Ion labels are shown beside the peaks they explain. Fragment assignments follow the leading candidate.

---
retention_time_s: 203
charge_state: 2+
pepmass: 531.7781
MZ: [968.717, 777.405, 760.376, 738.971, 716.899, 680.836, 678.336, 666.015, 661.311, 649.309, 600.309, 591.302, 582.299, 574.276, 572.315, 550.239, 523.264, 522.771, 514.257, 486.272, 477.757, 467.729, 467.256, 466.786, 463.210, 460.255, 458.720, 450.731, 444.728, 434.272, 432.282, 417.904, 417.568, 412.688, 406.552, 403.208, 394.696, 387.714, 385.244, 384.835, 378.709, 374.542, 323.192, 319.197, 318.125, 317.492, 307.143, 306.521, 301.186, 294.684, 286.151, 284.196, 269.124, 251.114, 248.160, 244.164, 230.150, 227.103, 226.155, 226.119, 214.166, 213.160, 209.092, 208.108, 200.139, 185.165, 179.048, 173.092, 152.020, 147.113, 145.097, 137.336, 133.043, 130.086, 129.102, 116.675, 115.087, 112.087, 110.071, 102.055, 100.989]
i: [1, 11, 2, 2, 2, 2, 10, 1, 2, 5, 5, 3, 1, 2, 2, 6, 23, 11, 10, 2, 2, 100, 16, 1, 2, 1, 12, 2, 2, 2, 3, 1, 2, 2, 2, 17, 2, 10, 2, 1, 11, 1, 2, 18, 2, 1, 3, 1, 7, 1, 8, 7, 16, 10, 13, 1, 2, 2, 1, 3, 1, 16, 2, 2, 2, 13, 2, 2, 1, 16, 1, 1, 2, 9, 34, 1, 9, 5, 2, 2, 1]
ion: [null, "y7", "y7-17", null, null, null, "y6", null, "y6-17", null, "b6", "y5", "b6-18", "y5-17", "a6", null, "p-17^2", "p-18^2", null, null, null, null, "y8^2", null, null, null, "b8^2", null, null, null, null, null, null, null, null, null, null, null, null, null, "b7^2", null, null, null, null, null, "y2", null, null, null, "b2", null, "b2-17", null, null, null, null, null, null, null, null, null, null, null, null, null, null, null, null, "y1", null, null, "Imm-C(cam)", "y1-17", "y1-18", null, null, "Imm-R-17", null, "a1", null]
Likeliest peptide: ERVSGARC[Carbamidomethyl]K, confident, 99%
Theoretical neutral mass: 1061.5400 Da; Intensity explained: 39%; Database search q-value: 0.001; Protein: Glycerol-3-phosphate dehydrogenase, mitochondrial (Gpd2, Q64521); Observed mass: 1061.542 Da; Residues the ladder does not order: G5-A6

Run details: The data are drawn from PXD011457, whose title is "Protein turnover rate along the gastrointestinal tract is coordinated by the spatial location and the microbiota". Species sampled: Mus musculus. The sample: fraction: SAX fraction pH 11. For digestion, trypsin was used. Peptides were fragmented with HCD.